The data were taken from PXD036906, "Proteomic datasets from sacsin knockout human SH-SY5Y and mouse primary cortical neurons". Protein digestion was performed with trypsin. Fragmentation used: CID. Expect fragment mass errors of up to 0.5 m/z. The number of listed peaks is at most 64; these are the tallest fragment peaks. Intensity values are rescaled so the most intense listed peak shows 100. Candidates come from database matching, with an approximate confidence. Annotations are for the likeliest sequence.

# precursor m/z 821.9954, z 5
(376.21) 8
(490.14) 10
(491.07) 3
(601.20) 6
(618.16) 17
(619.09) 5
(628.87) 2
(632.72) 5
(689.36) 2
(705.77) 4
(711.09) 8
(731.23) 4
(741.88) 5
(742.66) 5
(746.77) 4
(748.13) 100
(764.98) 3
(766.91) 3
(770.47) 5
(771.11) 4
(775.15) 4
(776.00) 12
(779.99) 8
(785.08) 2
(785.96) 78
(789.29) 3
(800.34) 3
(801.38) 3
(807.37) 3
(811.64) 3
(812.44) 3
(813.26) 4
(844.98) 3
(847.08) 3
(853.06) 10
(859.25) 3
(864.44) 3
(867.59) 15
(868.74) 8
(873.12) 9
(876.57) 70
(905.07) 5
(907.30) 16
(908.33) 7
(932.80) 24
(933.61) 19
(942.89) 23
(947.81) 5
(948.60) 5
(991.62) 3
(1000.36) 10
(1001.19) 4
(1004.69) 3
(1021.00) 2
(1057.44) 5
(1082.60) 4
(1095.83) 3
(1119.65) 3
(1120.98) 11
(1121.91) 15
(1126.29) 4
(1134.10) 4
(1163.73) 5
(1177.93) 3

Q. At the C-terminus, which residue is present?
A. K (lysine).

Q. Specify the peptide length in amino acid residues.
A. Length: 31 residues.

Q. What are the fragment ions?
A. 376.21 y1; 490.14 y2; 491.07 y2 isotope; 618.16 y3; 619.09 y3 isotope; 731.23 y4; 876.57 y13++; 907.30 b13++; 932.80 y14++; 942.89 b14++; 1000.36 b15++; 1057.44 b16++; 1121.91 b17++; 1177.93 b18++

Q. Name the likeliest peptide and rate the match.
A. [+229.1629]-AC[+57.0215]EPIIQNFC[+57.0215]HDVADNQIDSGDLMEC[+57.0215]LIQNK[+229.1629]
Confidence: 99%